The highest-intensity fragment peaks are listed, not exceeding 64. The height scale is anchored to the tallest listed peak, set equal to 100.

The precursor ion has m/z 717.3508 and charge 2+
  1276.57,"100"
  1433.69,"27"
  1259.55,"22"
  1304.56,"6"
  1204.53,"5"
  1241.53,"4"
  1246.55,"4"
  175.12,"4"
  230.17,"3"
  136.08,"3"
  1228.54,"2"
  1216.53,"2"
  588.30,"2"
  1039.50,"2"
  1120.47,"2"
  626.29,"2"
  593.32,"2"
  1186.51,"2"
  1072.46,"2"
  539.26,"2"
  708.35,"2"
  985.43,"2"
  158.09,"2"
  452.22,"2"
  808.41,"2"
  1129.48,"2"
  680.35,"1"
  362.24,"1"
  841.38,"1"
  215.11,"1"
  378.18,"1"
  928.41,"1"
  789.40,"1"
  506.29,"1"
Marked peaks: 175.12 = y1 | 452.22 = y4 | 539.26 = y5 | 626.29 = y6 | 841.38 = y8 | 928.41 = y9 | 985.43 = y10 | 1072.46 = y11 | 362.24 = b1 | 506.29 = b3 | 593.32 = b4 | 680.35 = b5 | 808.41 = b6 | 1039.50 = b9 | 158.09 = y1-NH3 | 215.11 = y2-NH3 | 378.18 = y3-NH3 | 708.35 = prec-H2O(2+) | 1433.69 = prec | 136.08 = imm(Y)
ID: (tmtpro)-GSGSSQSSGYGR
ID confidence: high
Other candidates: n/a
Formula: C51[13C]7H93N17[15N]2O23
Monoisotopic mass: 1432.6867 Da
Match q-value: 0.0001
Source protein: Hornerin (HRNR, Q86YZ3)
Protein's organism: Homo sapiens
Observed mass: 1432.687 Da
Order not fixed by the main ion series: Y10-G11

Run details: This one is from Mus musculus. The peptides result from digestion with trypsin. What were the spectra measured on? Orbitrap Fusion Lumos.